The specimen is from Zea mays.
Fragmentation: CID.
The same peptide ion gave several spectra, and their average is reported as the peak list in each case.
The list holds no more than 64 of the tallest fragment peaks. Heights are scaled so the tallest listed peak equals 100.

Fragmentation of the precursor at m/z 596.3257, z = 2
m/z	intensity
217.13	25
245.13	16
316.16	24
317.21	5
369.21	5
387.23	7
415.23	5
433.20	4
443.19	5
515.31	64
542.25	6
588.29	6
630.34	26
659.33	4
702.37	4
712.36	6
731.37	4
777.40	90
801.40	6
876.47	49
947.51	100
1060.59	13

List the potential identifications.
1. MLAVFDPTVAK [very high, 99%]

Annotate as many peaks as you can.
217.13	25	a(2)
245.13	16	b(2)
316.16	24	b(3)
317.21	5	y(3)
369.21	5	int(PTVA)
387.23	7	a(4)
415.23	5	b(4)
433.20	4	int(AVFD)
443.19	5	?
515.31	64	y(5)
542.25	6	?
588.29	6	?
630.34	26	y(6)
659.33	4	?
702.37	4	?
712.36	6	?
731.37	4	?
777.40	90	y(7)
801.40	6	?
876.47	49	y(8)
947.51	100	y(9)
1060.59	13	y(10)

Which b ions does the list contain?
b2, b3 and b4.

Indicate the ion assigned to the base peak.
The annotation at m/z 947.51 is y(9), which stands for the last 9 residues (AVFDPTVAK), charge 1+.

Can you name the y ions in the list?
y3, y5, y6, y7, y8, y9 and y10.

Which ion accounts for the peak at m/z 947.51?
Ion: y(9). m/z: 947.51. Corresponds to the last 9 residues (AVFDPTVAK), charge 1+.